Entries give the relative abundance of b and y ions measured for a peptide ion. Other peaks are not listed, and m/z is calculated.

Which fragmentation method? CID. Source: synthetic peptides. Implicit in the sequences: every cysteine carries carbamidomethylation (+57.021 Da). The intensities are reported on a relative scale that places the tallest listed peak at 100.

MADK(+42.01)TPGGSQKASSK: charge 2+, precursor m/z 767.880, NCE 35
318.112	1	b3
321.177	3	y3
392.214	3	y4
400.684	1	b8(2+)
473.751	3	y10(2+)
488.217	4	b4
520.309	2	y5
572.277	3	b11(2+)
589.265	14	b5
609.328	17	y12(2+)
648.367	2	y6
666.841	15	y13(2+)
686.318	2	b6
702.360	5	y14(2+)
735.400	4	y7
792.421	3	y8
800.361	1	b8
849.442	5	y9
946.495	100	y10
1015.451	1	b10
1047.543	17	y11
1143.546	2	b11
1214.583	3	b12
1217.648	1	y12
1301.615	3	b13
1332.675	1	y13
1388.647	1	b14

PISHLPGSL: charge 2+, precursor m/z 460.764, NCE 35
132.102	1	y1
211.144	8	b2
219.134	8	y2
276.155	2	y3
298.176	2	b3
323.190	2	b6(2+)
351.700	7	b7(2+)
355.695	17	y7(2+)
373.208	100	y4
395.216	31	b8(2+)
435.235	12	b4
486.292	12	y5
548.319	86	b5
623.351	1	y6
645.372	4	b6
702.393	10	b7
710.383	35	y7
789.425	18	b8
823.467	5	y8

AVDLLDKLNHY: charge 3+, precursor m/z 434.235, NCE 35
171.113	6	b2
286.140	1	b3
395.198	1	y6(2+)
451.740	4	y7(2+)
508.282	5	y8(2+)
565.796	100	y9(2+)
615.330	3	y10(2+)